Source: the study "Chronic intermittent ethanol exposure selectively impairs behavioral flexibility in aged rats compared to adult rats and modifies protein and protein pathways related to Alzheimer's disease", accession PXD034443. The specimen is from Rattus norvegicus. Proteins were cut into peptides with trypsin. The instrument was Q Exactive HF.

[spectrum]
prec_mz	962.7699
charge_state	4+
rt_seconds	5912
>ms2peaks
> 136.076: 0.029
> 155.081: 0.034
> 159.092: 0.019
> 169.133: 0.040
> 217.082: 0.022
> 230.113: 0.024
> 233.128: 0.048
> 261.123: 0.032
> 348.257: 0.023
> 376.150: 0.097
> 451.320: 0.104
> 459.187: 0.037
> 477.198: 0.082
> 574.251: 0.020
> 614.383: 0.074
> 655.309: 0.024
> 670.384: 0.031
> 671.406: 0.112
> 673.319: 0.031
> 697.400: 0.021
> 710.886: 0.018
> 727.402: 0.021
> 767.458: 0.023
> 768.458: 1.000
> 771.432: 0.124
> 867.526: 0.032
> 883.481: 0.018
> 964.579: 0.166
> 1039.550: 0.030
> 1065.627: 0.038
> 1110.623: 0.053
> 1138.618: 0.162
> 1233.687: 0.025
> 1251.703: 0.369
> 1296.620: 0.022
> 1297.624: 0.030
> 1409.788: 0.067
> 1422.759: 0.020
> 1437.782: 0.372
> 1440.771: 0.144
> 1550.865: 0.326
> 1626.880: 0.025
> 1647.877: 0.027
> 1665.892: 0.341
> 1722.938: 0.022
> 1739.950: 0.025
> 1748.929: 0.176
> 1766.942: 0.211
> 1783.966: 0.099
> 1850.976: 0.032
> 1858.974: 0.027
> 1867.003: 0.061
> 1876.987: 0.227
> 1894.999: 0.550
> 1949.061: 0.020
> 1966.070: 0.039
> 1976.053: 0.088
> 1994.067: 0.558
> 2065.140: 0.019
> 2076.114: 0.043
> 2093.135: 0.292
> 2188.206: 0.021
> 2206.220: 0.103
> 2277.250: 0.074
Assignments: 768.458 -> y4, 1994.067 -> b15, 1894.999 -> b14, 1437.782 -> b10, 1251.703 -> b9, 1665.892 -> b12, 1550.865 -> b11, 2093.135 -> b16, 1876.987 -> b14-H2O, 1766.942 -> b13, 1748.929 -> b13-H2O, 964.579 -> y6, 1138.618 -> b8, 1440.771 -> y10, 771.432 -> b4, 671.406 -> y3, 451.320 -> y1, 2206.220 -> b17, 376.150 -> internal-PYD, 1976.053 -> b15-H2O, 477.198 -> internal-PYDT, 614.383 -> y2, 2277.250 -> b18, 1409.788 -> a10, 1867.003 -> a14, 1110.623 -> a8, 233.128 -> internal-PY-CO, 2076.114 -> b16-NH3, 1966.070 -> a15, 1065.627 -> y7, 155.081 -> internal-PG, 261.123 -> internal-PY, 867.526 -> y5, 673.319 -> internal-PYDTPV, 670.384 -> b3, 1039.550 -> b7, 136.076 -> imm. Y, 1647.877 -> b12-H2O, 1233.687 -> b9-H2O, 230.113 -> internal-TQ, 217.082 -> internal-DT, 2188.206 -> b17-H2O, 574.251 -> internal-PYDTP, 1422.759 -> y10-H2O, 2065.140 -> a16, 159.092 -> imm. W, 710.886 -> b10-NH3++
Peptide matches:
1) [+304.2071]-VEHTPNGVLWLDTQVVLAMPYDTPVPGYK[+304.2071] [99%]
Mods: a TMTpro tag on the N-terminus and a TMTpro tag on K29; Mass error: -0.3 ppm; Matched intensity: 93%; Cleavages seen: 22 of 28; Organism: Rattus norvegicus; Precursor neutral mass: 3847.050 Da; Order not fixed by the main ion series: V1-H3, P5-G7, P20-D22